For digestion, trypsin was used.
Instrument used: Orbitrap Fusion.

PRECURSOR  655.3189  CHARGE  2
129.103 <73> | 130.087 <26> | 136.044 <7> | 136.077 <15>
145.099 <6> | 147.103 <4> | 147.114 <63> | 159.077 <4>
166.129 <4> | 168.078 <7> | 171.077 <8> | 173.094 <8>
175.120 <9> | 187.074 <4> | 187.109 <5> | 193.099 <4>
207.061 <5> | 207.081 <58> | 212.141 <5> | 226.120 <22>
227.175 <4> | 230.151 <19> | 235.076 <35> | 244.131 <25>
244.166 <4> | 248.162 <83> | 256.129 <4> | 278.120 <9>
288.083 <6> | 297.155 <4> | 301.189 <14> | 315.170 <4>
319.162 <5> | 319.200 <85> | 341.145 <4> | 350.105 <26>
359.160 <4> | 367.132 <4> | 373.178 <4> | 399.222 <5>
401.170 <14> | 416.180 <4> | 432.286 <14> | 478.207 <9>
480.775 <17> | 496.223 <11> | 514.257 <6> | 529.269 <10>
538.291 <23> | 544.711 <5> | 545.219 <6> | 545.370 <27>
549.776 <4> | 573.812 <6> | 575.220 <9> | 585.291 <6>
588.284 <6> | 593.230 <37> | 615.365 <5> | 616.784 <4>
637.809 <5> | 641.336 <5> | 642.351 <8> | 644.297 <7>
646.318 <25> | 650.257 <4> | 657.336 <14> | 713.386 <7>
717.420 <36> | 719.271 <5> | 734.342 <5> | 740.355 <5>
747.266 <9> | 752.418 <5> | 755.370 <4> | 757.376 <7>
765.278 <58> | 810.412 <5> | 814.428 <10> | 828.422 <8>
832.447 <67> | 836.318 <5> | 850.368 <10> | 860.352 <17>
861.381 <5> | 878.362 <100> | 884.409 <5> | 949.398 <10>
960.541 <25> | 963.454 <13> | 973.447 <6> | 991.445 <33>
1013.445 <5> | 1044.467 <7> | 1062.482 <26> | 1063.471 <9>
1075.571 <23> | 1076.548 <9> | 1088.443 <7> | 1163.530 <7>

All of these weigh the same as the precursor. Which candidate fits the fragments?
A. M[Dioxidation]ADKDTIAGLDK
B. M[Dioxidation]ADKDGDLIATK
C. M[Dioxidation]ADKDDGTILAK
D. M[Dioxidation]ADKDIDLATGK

Option B. Ion types: b and y; matched: 12 for A, 22 for B, 14 for C and 12 for D.

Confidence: 90%
Annotation: y1-H2O 129.103, y1-NH3 130.087, a1 136.044, AT-CO internal 145.099, y1 147.114, AD-CO internal 159.077, AT internal 173.094, AD internal 187.074, a2 207.081, LI internal 227.175, y2-H2O 230.151, b2 235.076, DK internal 244.131, y2 248.162, DGD internal 288.083, y3-H2O 301.189, ADK internal 315.170, y3 319.200, b3 350.105, DKD internal 359.160, DGDL internal 401.170, DKDG internal 416.180, y4 432.286, y9^2 480.775, b9^2 496.223, y10^2 538.291, y5 545.370, y11^2 573.812, b5-H2O 575.220, b5 593.230, p-H2O^2 646.318, b6 650.257, y7 717.420, b7-H2O 747.266, b7 765.278, y8-H2O 814.428, y8 832.447, a8 850.368, b8-H2O 860.352, b8 878.362, y9 960.541, a9 963.454, b9-H2O 973.447, b9 991.445, b10-H2O 1044.467, b10 1062.482, y10 1075.571, b11 1163.530